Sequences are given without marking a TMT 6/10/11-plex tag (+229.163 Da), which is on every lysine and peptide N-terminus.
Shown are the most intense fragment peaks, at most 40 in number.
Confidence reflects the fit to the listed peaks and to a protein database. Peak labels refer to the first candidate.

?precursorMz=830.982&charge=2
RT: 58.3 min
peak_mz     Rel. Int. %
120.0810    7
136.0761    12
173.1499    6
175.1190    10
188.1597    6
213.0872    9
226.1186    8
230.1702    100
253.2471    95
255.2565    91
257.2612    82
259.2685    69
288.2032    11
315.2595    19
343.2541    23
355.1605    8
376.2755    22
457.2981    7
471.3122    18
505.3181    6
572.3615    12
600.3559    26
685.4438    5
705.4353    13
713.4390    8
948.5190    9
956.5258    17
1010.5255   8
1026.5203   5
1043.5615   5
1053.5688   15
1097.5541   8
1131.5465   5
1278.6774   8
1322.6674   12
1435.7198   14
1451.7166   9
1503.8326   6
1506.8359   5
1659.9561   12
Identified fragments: 230.1702 whole tag, 600.3559 b3, 343.2541 b1, 376.2755 y1, 315.2595 a1, 471.3122 b2, 956.5258 b6, 705.4353 y4, 572.3615 a3, 948.5190 y6, 713.4390 b4, 505.3181 y2, 1043.5615 b7, 685.4438 a4
Best match: LQEIQDSLEK
Estimated probability: 99%
Next best: nothing close
Molecular formula: C67[13C]8H127N15[15N]2O24; Monoisotopic mass: 1659.9449 Da; Taxon: Pisum sativum; Stretches of unproven order: Q5-D6

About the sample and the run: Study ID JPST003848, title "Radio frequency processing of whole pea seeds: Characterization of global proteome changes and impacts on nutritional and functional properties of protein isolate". Material from Lathyrus oleraceus subsp. oleraceus was analysed. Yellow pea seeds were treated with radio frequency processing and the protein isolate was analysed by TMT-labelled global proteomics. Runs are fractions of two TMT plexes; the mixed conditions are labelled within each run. Protein digestion was performed with trypsin. The mass spectrometer used for acquisition was Q Exactive.